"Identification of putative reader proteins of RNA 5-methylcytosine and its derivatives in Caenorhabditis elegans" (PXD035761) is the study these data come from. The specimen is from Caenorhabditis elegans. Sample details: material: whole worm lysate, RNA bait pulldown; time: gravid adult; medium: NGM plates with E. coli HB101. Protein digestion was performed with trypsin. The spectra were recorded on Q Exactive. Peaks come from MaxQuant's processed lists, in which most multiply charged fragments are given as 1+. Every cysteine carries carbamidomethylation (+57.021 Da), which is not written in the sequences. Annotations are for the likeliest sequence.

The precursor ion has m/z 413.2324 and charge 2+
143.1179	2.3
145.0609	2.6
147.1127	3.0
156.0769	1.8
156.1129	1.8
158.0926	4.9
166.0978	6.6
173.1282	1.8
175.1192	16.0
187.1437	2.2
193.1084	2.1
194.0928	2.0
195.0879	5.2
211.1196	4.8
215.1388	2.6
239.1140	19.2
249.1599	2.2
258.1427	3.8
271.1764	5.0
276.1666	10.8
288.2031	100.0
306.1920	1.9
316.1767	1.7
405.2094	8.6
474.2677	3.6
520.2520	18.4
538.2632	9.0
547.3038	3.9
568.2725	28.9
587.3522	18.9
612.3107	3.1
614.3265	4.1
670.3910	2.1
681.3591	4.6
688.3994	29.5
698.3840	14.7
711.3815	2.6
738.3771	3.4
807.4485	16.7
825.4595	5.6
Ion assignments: y2+ 288.2031; y6+ 688.3994; b2+ 239.1140; y5+ 587.3522; b5-H2O+ 520.2520; y1+ 175.1192; b5+ 538.2632; precursor+ 825.4595; y2-NH3+ 271.1764; y1-NH3+ 158.0926; a2+ 211.1196; y4+ 474.2677; TI internal 215.1388; TI-CO internal 187.1437; y6-H2O+ 670.3910
Likeliest peptide: HTIADLR
Estimated confidence: 0.99
Formula: C35H60N12O11
Explained intensity: 63%
Backbone bonds with an ion: 5 of 6
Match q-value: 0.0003
Observed mass: 824.450 Da
Stretches of unproven order: A4-D5